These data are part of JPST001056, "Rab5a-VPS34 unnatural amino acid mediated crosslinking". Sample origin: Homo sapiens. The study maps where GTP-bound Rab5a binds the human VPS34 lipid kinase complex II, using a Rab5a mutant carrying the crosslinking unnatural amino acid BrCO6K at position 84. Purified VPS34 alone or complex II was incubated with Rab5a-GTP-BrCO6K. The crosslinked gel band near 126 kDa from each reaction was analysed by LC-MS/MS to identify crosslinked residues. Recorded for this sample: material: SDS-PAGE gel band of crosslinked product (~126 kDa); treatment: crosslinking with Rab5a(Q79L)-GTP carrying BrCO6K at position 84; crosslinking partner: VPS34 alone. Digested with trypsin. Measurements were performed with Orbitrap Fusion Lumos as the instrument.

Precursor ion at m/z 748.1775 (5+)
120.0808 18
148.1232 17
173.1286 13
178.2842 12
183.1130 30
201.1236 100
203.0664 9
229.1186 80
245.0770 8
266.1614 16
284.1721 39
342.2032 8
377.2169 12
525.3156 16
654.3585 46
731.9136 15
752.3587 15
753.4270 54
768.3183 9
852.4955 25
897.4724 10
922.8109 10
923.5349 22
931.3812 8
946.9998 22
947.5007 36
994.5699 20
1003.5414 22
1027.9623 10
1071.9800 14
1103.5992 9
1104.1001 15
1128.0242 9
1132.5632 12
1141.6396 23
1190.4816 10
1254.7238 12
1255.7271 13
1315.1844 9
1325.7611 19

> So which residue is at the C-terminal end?
Lysine (K).

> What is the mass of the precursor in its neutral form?
Result 3735.851 Da; calc: (m/z − 1.00728) × 5.

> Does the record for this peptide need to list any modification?
No, none.

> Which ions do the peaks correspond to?
120.0808 imm F, 201.1236 a2, 203.0664 int. SD, 229.1186 b2, 245.0770 int. DE, 266.1614 y2-H2O, 284.1721 y2, 342.2032 b3, 377.2169 y6²⁺, 525.3156 y4, 654.3585 y5, 731.9136 y13²⁺, 753.4270 y6, 852.4955 y7, 923.5349 y8, 946.9998 y17²⁺, 947.5007 y17²⁺ isotope, 994.5699 y9, 1003.5414 y18²⁺, 1103.5992 y20²⁺, 1104.1001 y20²⁺ isotope, 1132.5632 y30³⁺, 1141.6396 y10, 1254.7238 y11, 1255.7271 y11 isotope, 1325.7611 y12

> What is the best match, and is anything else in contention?
LDLSDEEAVHYMQSLIDESVHALFAAVVEQIHK (99%)

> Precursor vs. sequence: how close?
By calculation the m/z is 748.1764, which means an error of +1.5 ppm.